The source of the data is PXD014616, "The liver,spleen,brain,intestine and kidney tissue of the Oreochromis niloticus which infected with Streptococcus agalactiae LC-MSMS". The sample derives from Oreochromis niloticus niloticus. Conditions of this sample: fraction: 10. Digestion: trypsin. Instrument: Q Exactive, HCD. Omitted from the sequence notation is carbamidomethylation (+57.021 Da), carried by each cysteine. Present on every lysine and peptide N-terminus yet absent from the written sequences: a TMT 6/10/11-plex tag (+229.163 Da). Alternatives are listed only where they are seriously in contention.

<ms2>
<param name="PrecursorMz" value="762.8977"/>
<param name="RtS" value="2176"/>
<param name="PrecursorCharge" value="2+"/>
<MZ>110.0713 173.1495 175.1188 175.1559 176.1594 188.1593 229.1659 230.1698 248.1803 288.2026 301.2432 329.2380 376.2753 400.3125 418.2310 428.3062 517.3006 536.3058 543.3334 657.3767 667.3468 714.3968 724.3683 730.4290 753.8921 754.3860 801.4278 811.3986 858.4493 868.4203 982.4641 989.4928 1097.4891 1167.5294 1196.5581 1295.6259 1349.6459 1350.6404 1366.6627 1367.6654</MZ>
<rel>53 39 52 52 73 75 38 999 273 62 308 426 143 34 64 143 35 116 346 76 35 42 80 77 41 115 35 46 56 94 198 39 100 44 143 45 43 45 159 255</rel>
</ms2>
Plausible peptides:
1) VVDNGSGMCK | 99%
Modified residues: only the fixed ones | Formula: C57[13C]8H111N15[15N]2O20S2 | Precursor mass error: -2.2 ppm | Backbone bonds with an ion: 9 of 9 | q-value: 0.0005 | Neutral mass: 1523.781 Da | Peptide ends: one end was not made by the enzyme | Order not shown by the fragments: none
Marked peaks: 230.1698 -> intact tag; 301.2432 -> a_1; 329.2380 -> b_1; 376.2753 -> y_1; 400.3125 -> a_2; 428.3062 -> b_2; 536.3058 -> y_2; 543.3334 -> b_3; 657.3767 -> b_4; 667.3468 -> y_3; 714.3968 -> b_5; 724.3683 -> y_4; 753.8921 -> precursor-18^2; 754.3860 -> precursor-17^2; 801.4278 -> b_6; 811.3986 -> y_5; 858.4493 -> b_7; 868.4203 -> y_6; 982.4641 -> y_7; 989.4928 -> b_8; 1097.4891 -> y_8; 1196.5581 -> y_9